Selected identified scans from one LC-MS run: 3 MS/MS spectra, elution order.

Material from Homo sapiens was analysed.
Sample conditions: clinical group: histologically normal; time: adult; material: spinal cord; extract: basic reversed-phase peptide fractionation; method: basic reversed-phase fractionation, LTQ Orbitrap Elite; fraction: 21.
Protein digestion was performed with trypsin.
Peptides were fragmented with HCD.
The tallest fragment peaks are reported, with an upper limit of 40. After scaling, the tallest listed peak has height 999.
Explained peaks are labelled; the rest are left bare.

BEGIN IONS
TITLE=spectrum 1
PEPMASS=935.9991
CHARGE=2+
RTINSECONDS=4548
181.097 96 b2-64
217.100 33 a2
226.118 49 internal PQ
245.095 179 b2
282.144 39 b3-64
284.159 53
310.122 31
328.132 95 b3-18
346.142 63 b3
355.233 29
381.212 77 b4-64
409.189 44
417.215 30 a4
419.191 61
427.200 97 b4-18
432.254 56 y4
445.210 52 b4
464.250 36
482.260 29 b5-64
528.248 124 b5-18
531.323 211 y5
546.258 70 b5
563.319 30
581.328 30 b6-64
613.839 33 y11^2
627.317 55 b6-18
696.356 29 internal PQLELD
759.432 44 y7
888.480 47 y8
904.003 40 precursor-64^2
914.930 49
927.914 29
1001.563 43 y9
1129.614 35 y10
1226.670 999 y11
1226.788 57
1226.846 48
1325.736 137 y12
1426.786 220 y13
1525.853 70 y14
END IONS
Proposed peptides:
1. M[Oxidation]PTVTVPQLELDVGLSR - very strong
Error: -1.8 ppm
Intensity explained: 87%
Cleavages seen: 11 of 16
Source protein: Periaxin (PRX, Q9BXM0)
Location: 1213-1229
Measured neutral mass: 1869.984 Da

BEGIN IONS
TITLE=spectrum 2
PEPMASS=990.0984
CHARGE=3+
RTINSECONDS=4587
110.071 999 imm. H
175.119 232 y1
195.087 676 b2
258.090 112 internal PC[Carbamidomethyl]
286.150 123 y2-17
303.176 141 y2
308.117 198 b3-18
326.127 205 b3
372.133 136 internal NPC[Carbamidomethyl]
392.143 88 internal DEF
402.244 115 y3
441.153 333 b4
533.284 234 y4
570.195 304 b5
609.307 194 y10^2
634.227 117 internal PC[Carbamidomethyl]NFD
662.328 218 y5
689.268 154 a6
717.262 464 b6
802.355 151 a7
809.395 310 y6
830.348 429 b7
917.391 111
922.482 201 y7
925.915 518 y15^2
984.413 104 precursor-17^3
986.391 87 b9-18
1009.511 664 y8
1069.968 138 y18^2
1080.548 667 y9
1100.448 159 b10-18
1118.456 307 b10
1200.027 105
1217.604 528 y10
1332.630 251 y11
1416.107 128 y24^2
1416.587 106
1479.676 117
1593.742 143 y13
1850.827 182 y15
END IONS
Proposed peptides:
1. HGMDEFISSNPC[Carbamidomethyl]NFDHASLFEMVQR - very strong
Error: -0.2 ppm
Intensity explained: 96%
Cleavages seen: 20 of 24
Source protein: Calcium-dependent secretion activator 1 (CADPS, Q9ULU8)
Location: 663-687
Measured neutral mass: 2967.273 Da

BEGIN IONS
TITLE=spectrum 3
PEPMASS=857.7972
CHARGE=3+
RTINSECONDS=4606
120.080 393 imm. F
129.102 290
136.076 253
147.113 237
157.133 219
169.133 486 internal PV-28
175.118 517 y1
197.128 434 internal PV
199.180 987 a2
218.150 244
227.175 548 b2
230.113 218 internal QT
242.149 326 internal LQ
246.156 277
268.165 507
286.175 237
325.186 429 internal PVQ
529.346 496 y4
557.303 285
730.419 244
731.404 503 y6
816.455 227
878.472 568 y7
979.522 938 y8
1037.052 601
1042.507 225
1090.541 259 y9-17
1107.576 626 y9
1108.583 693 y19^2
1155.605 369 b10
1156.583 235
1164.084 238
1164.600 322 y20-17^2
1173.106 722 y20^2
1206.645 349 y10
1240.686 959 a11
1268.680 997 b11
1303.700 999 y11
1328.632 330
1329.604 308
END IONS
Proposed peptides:
1. LLEGEENRITIPVQTFSN[Deamidated]LQIR - very strong
Error: -0.3 ppm
Intensity explained: 73%
Cleavages seen: 11 of 21
Source protein: Glial fibrillary acidic protein (GFAP, P14136)
Location: 369-390
Measured neutral mass: 2570.370 Da